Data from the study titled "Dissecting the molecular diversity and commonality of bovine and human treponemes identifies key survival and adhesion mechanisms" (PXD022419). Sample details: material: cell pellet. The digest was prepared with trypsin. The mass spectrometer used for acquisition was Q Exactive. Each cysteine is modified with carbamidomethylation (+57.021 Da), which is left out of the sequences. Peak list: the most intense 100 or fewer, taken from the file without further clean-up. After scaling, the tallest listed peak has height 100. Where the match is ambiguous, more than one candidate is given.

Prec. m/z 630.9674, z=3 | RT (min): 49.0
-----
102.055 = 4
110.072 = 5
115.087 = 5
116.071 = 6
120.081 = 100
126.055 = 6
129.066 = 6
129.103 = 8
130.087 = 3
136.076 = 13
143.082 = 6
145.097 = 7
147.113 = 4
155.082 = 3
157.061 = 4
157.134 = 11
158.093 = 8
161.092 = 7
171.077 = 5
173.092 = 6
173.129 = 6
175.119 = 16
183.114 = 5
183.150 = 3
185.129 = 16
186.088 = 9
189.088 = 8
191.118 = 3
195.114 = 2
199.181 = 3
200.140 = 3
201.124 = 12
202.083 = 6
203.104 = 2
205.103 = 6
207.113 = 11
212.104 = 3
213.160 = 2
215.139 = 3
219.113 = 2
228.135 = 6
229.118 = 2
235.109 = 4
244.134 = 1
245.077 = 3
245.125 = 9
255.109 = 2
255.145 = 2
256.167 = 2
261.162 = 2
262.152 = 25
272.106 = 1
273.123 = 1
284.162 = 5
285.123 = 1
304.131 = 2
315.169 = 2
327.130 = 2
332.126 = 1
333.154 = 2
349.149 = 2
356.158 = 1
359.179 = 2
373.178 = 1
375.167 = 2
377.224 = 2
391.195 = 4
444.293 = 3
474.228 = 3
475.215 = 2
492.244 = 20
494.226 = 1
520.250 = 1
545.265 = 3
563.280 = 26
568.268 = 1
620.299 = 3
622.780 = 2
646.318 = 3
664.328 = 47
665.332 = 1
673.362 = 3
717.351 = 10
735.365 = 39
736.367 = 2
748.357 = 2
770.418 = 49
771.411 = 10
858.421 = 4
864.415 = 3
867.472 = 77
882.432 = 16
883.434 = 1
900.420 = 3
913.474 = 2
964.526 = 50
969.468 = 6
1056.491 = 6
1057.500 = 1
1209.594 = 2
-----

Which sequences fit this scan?
1) TSLNSFGQSSFATATESR (0.99)

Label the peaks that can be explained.
E immonium = 102.055, F immonium = 120.081, internal AT-CO = 145.097, internal AT-H2O = 155.082, y1-NH3 = 158.093, a2 = 161.092, b2-H2O = 171.077, internal AT = 173.092, internal SL-CO = 173.129, y1 = 175.119, internal SL-H2O = 183.114, internal GQ = 186.088, b2 = 189.088, internal FA-CO = 191.118, internal LN-CO = 200.140, internal SL = 201.124, internal NS = 202.083, internal SF-CO = 207.113, internal FA = 219.113, internal LN = 228.135, internal SF = 235.109, y2-NH3 = 245.125, internal GQS-H2O = 255.109, y2 = 262.152, internal GQS = 273.123, b3-H2O = 284.162, internal SLN = 315.169, internal FGQ = 333.154, internal NSF = 349.149, y7-H2O++ = 359.179, y3 = 391.195, y4-H2O = 474.228, y4-NH3 = 475.215, y4 = 492.244, y5-H2O = 545.265, y5 = 563.280, y6-H2O = 646.318, y6 = 664.328, y6 iso1 = 665.332, y7-H2O = 717.351, y7 = 735.365, y7 iso1 = 736.367, y8 = 882.432, y8 iso1 = 883.434, y9 = 969.468, y10 = 1056.491, y10 iso1 = 1057.500

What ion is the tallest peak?
At m/z 120.081: F immonium, corresponding to the immonium ion of phenylalanine.